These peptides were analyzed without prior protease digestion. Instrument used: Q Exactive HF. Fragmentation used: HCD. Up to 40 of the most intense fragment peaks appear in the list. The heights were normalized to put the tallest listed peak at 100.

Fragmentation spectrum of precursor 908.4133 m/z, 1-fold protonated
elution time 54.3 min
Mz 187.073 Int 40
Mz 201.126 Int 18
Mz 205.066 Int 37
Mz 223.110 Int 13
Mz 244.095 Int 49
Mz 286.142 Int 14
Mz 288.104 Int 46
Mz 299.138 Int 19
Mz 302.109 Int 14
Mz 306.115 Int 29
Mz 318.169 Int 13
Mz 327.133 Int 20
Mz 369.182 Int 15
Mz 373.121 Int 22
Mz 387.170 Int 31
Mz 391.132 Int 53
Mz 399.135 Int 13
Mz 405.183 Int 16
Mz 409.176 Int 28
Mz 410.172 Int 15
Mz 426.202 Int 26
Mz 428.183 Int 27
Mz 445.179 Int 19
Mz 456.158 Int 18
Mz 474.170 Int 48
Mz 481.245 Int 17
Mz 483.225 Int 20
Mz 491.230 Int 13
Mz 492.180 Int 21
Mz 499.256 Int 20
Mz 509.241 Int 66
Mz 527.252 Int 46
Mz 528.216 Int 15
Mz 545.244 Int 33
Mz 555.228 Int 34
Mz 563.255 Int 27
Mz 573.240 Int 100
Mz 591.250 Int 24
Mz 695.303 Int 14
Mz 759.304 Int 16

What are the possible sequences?
GEGM(+15.99)TVGEL
Certainty: near certain

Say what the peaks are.
318.17	y_3
187.07	b_2
244.10	b_3
391.13	b_4
492.18	b_5
591.25	b_6
327.13	b_4-CH4SO
373.12	b_4-H2O
428.18	b_5-CH4SO
474.17	b_5-H2O
527.25	b_6-CH4SO
573.24	b_6-H2O
759.30	b_8-H2O
563.26	a_6
286.14	internal-VGE
288.10	internal-GM(+15.99)T-H2O
306.12	internal-GM(+15.99)T
405.18	internal-GM(+15.99)TV

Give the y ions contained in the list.
y3.

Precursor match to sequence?
Against the calculated m/z of 908.4030, the error is +11.4 ppm.